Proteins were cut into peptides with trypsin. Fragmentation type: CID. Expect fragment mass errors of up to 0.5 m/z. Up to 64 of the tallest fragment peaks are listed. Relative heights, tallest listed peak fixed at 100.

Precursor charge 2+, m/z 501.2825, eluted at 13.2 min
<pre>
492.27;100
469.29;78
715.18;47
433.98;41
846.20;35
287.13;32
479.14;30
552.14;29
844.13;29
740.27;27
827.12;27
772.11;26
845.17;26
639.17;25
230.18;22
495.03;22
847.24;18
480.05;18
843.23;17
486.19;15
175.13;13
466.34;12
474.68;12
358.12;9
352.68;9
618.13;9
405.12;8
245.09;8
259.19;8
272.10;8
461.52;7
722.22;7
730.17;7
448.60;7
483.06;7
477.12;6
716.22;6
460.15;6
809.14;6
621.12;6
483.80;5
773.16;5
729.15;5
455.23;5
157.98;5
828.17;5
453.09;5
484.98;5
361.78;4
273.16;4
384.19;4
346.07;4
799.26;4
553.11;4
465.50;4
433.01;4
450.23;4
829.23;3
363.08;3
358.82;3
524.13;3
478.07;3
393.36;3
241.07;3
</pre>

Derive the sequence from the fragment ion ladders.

The precursor ion (m/z 501.2825, charge 2+) has a neutral mass of 1000.550 Da.

y series, read from the C-terminus, starting from water plus a proton (19.018):
y1 175.13: +156.11 = R
y3 363.08: +187.95 = possibly G + M, or S + T
y ion 618.13: +255.05 = possibly R + V
y ion 715.18: +97.05 = P
The whole peptide (MH+) lies 286.38 above the last y ion, matching G with the terminal +229.16

Series: b; read from: N-terminus; start: a proton (1.007):
b1 287.13: +286.12 = G with the terminal +229.16
b2 384.19: +97.06 = P
b4 552.14: +167.95 = possibly A + P
b5 639.17: +87.03 = S
b6 740.27: +101.10 = T
Taking water and the last b ion from MH+ leaves 243.28 = possibly D + Q, or E + N, or G + W, or R + S

Given the precursor mass, the b ion at 740.27 and the y ion at 175.13 break bonds that are 87.17 apart: S

Putting the steps together: [TMT6plex]-GP[gap 167.95]STSR. This is not a full sequence.

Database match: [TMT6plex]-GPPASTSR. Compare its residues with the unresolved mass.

PA weighs 168.090, for the gap of 167.95.
Peptide mass: 1000.550 Da (calculated).

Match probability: 0.99
Labelled peaks:
| m/z | ion |
|---|---|
| 175.13 | y(1) |
| 363.08 | y(3) |
| 618.13 | y(6) |
| 715.18 | y(7) |
| 358.12 | y(7)^2+ |
| 287.13 | b(1) |
| 384.19 | b(2) |
| 552.14 | b(4) |
| 639.17 | b(5) |
| 740.27 | b(6) |
| 157.98 | y(1)-NH3 |
| 346.07 | y(3)-NH3 |
| 433.01 | y(4)-NH3 |
| 621.12 | b(5)-H2O |
| 722.22 | b(6)-H2O |
| 453.09 | a(3) |
| 524.13 | a(4) |
| 799.26 | a(7) |
| 492.27 | prec-H2O^2+ |
| 553.11 | b(4) M+1 |
| 716.22 | y(7) M+1 |